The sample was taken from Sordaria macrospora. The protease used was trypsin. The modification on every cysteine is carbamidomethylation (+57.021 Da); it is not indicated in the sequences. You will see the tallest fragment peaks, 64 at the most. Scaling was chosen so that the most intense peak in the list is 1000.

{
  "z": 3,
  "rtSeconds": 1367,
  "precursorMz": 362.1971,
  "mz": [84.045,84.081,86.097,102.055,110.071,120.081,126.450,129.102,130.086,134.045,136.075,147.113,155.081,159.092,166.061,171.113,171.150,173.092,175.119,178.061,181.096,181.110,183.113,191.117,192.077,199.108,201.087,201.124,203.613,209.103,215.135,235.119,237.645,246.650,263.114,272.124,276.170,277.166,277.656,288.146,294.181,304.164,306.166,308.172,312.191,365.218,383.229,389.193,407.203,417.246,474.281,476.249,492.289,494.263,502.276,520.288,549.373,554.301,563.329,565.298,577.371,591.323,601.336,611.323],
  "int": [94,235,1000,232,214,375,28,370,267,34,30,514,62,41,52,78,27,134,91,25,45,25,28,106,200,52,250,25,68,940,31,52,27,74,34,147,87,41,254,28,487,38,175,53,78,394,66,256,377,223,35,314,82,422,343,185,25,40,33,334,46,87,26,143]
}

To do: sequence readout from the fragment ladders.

The neutral mass is 1083.569 Da for the 3+ precursor at m/z 362.1971.

Start at 19.018 (water plus a proton) and follow the y series from the C-terminus:
y1 147.113: +128.095 = K
y2 294.181: +147.068 = F
y3 365.218: +71.037 = A
y4 494.263: +129.045 = E
y5 565.298: +71.035 = A
MH+ exceeds the last y ion by 519.28, corresponding to a gap of unknown composition

b series read N-terminus first; origin at a proton (1.007):
b2 209.103: +208.096 = a gap consistent with A + H
b4 407.203: +198.100 = a gap consistent with P + T
b5 520.288: +113.085 = L/I
b6 591.323: +71.035 = A

Combined: [208.096][198.100]LAEAFK. These steps give only the mass of each gap. Leu and Ile weigh the same, so both are written L.

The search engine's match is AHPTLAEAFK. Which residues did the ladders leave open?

AH weighs 208.096, for the gap of 208.096.
PT weighs 198.100, for the gap of 198.100.
Peptide mass: 1083.571 Da (calculated).

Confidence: 0.99
Explained peaks:
| m/z | ion |
|---|---|
| 84.05 | E-H2O immonium |
| 84.08 | K-NH3 immonium |
| 86.10 | L/I immonium |
| 102.06 | E immonium |
| 110.07 | H immonium |
| 120.08 | F immonium |
| 129.10 | y1-H2O |
| 130.09 | y1-NH3 |
| 147.11 | y1 |
| 171.11 | internal PT-CO |
| 173.09 | internal AE-CO |
| 181.10 | internal PT-H2O |
| 181.11 | a2 |
| 183.11 | y3(2+) |
| 199.11 | internal PT |
| 201.09 | internal AE |
| 209.10 | b2 |
| 235.12 | internal HP |
| 272.12 | internal AEA |
| 276.17 | y2-H2O |
| 288.15 | b3-H2O |
| 294.18 | y2 |
| 312.19 | internal PTL |
| 365.22 | y3 |
| 383.23 | internal PTLA |
| 389.19 | b4-H2O |
| 407.20 | b4 |
| 476.25 | y4-H2O |
| 492.29 | a5 |
| 494.26 | y4 |
| 502.28 | b5-H2O |
| 520.29 | b5 |
| 563.33 | a6 |
| 565.30 | y5 |
| 591.32 | b6 |